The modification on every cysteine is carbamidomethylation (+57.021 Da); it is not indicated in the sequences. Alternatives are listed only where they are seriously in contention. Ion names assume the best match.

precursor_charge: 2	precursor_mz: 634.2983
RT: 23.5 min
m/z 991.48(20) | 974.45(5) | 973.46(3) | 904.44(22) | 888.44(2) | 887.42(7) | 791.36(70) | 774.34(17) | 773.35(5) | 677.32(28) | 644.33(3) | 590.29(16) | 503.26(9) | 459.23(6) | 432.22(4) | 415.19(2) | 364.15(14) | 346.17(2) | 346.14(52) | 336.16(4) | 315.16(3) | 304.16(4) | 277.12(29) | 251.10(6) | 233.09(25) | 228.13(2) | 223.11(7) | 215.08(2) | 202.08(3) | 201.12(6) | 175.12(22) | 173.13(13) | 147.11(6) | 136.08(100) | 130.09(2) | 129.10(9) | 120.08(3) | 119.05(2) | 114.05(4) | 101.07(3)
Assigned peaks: immonium Q 101.07; b1 114.05; immonium Y 136.08; int SL-CO 173.13; y1 175.12; int SL 201.12; int NS 202.08; int YS-CO 223.11; int LN 228.13; int YS-H2O 233.09; int YS 251.10; b2 277.12; y2 304.16; int SLN 315.16; a3 336.16; b3-H2O 346.14; b3 364.15; y3-NH3 415.19; y3 432.22; b4-H2O 459.23; y4 503.26; y5 590.29; y6 677.32; y7-H2O 773.35; y7-NH3 774.34; y7 791.36; y8-NH3 887.42; y8 904.44; y9-H2O 973.46; y9-NH3 974.45; y9 991.48
Match: (+42.01)-AYSLNSSAQER
Estimated probability: 0.99
Molecular formula: C52H82N16O21
Mass error: -1.6 ppm
Bond coverage: 10 of 10
Species: Homo sapiens
Order taken from the database: none

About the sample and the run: Material from Homo sapiens was analysed. Recorded for this sample: run type: fraction series; strain: MHCC97H; material: cells; health: hepatocellular carcinoma; method: Q Exactive, data-dependent LC-MS/MS. The fragmentation method was HCD.